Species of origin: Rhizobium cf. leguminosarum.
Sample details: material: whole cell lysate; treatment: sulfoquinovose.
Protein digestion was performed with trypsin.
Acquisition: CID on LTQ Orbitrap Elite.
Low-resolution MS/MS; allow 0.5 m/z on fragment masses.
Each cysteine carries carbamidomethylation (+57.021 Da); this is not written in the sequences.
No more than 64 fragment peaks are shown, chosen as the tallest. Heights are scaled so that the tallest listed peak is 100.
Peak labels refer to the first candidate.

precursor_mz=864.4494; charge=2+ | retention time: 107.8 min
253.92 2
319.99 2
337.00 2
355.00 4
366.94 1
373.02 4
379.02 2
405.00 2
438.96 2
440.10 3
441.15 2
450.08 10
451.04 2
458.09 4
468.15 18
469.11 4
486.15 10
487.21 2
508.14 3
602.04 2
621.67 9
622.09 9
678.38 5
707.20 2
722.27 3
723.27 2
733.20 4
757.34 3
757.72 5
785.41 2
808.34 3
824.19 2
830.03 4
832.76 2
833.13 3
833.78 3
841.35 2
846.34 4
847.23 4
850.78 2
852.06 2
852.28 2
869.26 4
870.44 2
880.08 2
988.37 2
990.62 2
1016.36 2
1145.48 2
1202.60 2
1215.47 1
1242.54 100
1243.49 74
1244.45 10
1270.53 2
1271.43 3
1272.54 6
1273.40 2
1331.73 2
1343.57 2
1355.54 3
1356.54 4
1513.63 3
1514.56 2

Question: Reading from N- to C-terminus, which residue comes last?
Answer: Arginine, symbol R.

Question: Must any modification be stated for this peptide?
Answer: None to report.

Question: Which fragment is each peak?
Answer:
ion	m/z
y4	508.14
y6	722.27
y7	869.26
y8	1016.36
y10	1242.54
y10(2+)	622.09
y11	1355.54
y11(2+)	678.38
y13	1513.63
y13(2+)	757.34
b4	373.02
b5	486.15
b4-18	355.00
b5-18	468.15
b8-18	841.35
b11-18	1202.60
a5	458.09
b5-18 iso1	469.11
b5 iso1	487.21
y7 iso1	870.44
y10 iso1	1243.49
y13 iso1	1514.56

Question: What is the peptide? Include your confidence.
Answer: TLGTIPEFFTIEGFR
Estimated confidence: 0.99

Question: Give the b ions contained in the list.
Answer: b4 and b5.

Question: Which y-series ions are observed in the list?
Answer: y4, y6, y7, y8, y10, y11 and y13.